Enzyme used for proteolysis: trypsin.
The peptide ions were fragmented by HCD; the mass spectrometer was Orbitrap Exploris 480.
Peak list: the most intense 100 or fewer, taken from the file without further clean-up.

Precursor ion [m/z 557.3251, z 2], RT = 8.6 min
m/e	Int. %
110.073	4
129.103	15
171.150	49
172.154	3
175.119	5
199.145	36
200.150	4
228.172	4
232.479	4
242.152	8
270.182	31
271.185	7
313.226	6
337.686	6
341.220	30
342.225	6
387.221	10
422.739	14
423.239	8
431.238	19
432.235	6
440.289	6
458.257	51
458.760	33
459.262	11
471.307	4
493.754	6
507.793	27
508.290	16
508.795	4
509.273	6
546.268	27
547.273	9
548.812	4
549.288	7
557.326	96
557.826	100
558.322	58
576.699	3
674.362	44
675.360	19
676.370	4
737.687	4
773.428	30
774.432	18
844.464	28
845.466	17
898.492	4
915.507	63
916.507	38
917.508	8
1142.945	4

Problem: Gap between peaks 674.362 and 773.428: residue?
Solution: Observed 99.066, residue mass 99.068, matched to valine (V).

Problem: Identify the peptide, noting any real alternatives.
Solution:
1. VVAAVKDQAGR (prob. 0.99)

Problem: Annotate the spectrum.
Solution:
557.83	precursor++ 13C
557.33	precursor++
915.51	y9+
458.26	y9++
171.15	a2+
674.36	y6+
916.51	y9+ 13C
199.15	b2+
458.76	y9++ 13C
270.18	b3+
773.43	y7+
341.22	b4+
844.46	y8+
507.79	y10++
546.27	y5+
431.24	y4+
675.36	y6+ 13C
774.43	y7+ 13C
845.47	y8+ 13C
508.29	y10++ 13C
422.74	y8++
459.26	y9++ 13C2
387.22	y7++
547.27	y5+ 13C
242.15	int VAA
423.24	y8++ 13C
917.51	y9+ 13C2
271.19	b3+ 13C
440.29	b5+
337.69	y6++
313.23	a4+
342.23	b4+ 13C
175.12	y1+
898.49	y9-NH3+
228.17	int VK
200.15	b2+ 13C
548.81	precursor-NH3++
508.80	y10++ 13C2
172.15	a2+ 13C

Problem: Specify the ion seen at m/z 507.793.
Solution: What appears at m/z 507.793 is y10++, namely the last 10 residues (VAAVKDQAGR), charge 2+.

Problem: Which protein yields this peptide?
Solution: 4-aminobutyrate--2-oxoglutarate transaminase (gabT, A0A4V0YQW3, Solidesulfovibrio carbinolicus), residues 65 to 75.